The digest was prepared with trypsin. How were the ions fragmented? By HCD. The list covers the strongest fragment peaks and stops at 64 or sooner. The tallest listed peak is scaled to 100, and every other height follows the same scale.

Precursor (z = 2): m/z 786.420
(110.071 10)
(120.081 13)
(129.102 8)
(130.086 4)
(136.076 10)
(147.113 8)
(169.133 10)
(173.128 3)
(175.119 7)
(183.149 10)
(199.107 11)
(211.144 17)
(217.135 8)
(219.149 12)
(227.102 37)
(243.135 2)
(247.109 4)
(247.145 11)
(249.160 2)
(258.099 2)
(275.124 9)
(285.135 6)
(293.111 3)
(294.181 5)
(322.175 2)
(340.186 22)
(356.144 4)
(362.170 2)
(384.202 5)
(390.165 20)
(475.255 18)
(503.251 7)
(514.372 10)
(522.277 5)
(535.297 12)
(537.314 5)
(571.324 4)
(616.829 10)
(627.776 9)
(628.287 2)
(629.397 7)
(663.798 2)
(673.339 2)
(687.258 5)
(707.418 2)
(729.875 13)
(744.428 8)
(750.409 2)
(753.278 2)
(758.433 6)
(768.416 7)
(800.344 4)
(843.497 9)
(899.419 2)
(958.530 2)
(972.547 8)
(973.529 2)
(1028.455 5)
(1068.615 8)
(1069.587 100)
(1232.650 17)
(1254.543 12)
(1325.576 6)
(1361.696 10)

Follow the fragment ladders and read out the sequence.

From precursor m/z 786.420 and charge 2+, the neutral mass comes to 1570.825 Da.

Starting from water plus a proton (19.018), the y series reads from the C-terminus:
y1 175.119: +156.101 = R
y(n) 514.372: +339.253 = unidentified residues
y(n) 629.397: +115.025 = D
y(n) 744.428: +115.031 = D
y(n) 843.497: +99.069 = V
y(n) 1069.587: +226.090 = possibly E + P (order not shown)
y(n) 1232.650: +163.063 = Y
y(n) 1361.696: +129.046 = E
Step from the last y ion to MH+: 210.14 = possibly L/I + P (order not shown)

Start at 1.007 (a proton) and follow the b series from the N-terminus:
b2 211.144: +210.137 = possibly L/I + P (order not shown)
b3 340.186: +129.042 = E
b4 503.251: +163.065 = Y

Combined: {210.137}EY{226.090}VDD{339.253}R. These steps give only the mass of each gap.

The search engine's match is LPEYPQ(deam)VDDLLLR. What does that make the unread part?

210.137 Da is LP, whose residues add up to 210.137.
226.090 Da is PQ(deam), whose residues add up to 226.095.
339.253 Da is LLL, whose residues add up to 339.252.
Calculated mass 1570.824 Da; observed 1570.825 Da.

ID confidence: almost certain, 99%
Fragment assignments:
ion	m/z
immonium Y	136.076
y1	175.119
a2	183.149
internal-PE-28	199.107
b2	211.144
internal-PE	227.102
internal-EY	293.111
b3-18	322.175
b3	340.186
internal-PEY	390.165
a4	475.255
b4	503.251
y4	514.372
y9^2+	535.297
y10^2+	616.829
y5	629.397
y12^2+	729.875
y6	744.428
y7	843.497
y9	1069.587
y10	1232.650
y11	1361.696